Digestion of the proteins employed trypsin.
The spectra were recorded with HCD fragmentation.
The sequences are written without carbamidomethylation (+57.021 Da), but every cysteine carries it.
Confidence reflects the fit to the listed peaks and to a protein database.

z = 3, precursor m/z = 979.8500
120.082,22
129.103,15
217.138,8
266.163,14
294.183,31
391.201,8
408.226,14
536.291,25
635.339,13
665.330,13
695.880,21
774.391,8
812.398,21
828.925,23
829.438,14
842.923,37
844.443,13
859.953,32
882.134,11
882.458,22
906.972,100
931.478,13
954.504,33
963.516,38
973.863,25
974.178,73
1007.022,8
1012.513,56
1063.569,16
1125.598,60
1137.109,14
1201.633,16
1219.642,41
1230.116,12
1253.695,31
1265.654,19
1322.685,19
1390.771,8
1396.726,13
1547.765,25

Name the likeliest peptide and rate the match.
LMSFRPIKMDAQEHKISLFEGANFK
Match confidence: 0.99
Not ruled out: nothing close

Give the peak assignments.
b15^2 (906.97), prec-NH3^3 (974.18), y10 (1125.60), y9 (1012.51), b10 (1219.64), b16^2 (963.52), b14^2 (842.92), b16-H2O^2 (954.50), y15^2 (859.95), y11 (1253.70), y2 (294.18), b13 (1547.77), y5 (536.29), imm(F) (120.08), y7 (812.40), y12^2 (695.88), b23^2 (1322.69), b22^2 (1265.65), b18^2 (1063.57), b20^2 (1201.63), y1-H2O (129.10), y3 (408.23), b19^2 (1137.11), internal-HK (266.16), y6 (665.33), b5 (635.34), y12 (1390.77), b17^2 (1007.02), a2 (217.14), y3-NH3 (391.20), b13^2 (774.39)

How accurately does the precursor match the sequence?
The theoretical value, m/z 979.8420, yields a relative error of +8.2 ppm.